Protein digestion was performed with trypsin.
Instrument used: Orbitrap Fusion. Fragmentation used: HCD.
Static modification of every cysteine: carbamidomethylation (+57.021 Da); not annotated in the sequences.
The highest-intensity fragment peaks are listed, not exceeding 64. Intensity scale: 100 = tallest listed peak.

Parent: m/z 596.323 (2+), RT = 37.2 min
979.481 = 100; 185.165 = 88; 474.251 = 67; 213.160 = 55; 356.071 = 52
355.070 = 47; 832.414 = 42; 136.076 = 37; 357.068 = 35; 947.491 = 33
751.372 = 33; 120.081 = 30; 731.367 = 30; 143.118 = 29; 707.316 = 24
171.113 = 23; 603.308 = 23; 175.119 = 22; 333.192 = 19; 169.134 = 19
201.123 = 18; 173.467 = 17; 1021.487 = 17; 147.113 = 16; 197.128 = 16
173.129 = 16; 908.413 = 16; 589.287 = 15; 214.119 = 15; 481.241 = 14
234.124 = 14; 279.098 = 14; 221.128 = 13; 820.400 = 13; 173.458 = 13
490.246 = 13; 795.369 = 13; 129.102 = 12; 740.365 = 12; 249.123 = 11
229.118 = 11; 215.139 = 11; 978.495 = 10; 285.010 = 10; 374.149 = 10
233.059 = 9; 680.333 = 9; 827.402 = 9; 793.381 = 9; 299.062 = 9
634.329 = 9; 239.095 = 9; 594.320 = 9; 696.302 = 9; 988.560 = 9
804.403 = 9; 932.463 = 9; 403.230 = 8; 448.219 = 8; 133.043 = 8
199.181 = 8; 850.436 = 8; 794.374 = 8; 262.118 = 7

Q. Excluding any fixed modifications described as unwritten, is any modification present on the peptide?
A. No, none to report.

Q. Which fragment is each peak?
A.
m/z 175.119: y1 +R
m/z 403.230: y3 +ID
m/z 603.308: y5 +EA
m/z 731.367: y6 +Q
m/z 832.414: y7 +T
m/z 979.481: y8 +F
m/z 490.246: y8(2+)
m/z 213.160: b2 +LV
m/z 481.241: y8-18(2+)
m/z 185.165: a2
m/z 120.081: Imm-F

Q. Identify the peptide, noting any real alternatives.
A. LVFTQEAIDR
Conf.: near certain

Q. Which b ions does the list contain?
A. b2.

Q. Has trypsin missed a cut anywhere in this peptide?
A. No, none.

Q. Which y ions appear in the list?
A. y1, y3, y5, y6, y7 and y8.